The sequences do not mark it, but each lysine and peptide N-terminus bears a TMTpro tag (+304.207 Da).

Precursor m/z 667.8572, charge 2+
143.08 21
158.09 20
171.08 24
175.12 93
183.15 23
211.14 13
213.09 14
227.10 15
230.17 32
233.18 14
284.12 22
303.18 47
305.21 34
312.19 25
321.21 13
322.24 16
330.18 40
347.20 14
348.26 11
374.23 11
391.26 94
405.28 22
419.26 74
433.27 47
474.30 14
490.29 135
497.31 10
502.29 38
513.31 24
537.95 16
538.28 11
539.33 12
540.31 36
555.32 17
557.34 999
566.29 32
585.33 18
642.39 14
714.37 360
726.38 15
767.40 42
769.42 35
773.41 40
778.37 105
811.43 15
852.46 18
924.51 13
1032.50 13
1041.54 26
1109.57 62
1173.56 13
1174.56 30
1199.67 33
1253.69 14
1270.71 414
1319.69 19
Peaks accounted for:
175.12 → y1
347.20 → y3
557.34 → y5
769.42 → y7
419.26 → b1
566.29 → b2
778.37 → b4
158.09 → y1-NH3
330.18 → y3-NH3
539.33 → y5-H2O
540.31 → y5-NH3
852.46 → y8-CH4SO
502.29 → b2-CH4SO
714.37 → b4-CH4SO
811.43 → b5-CH4SO
924.51 → b6-CH4SO
391.26 → a1
183.15 → internal-PI-CO
211.14 → internal-PI
213.09 → internal-PD
312.19 → internal-PIT
305.21 → intact tag
Ranked matches: {"NM[Oxidation]PDPITAR": 0.99}
PTMs: oxidation on M2 | Formula: C50[13C]7H96N14[15N]2O18S | Calculated mass: 1333.6985 Da | Intensity explained: 62% | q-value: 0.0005

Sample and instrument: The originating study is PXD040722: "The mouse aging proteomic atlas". Origin (species): Mus musculus. Sample conditions: strain: C57BL/6J; genotype: wild type; mixed in run: ages 6, 15, 24 and 30 months. The protein sample was treated with trypsin for digestion. Data acquired on Orbitrap Fusion Lumos.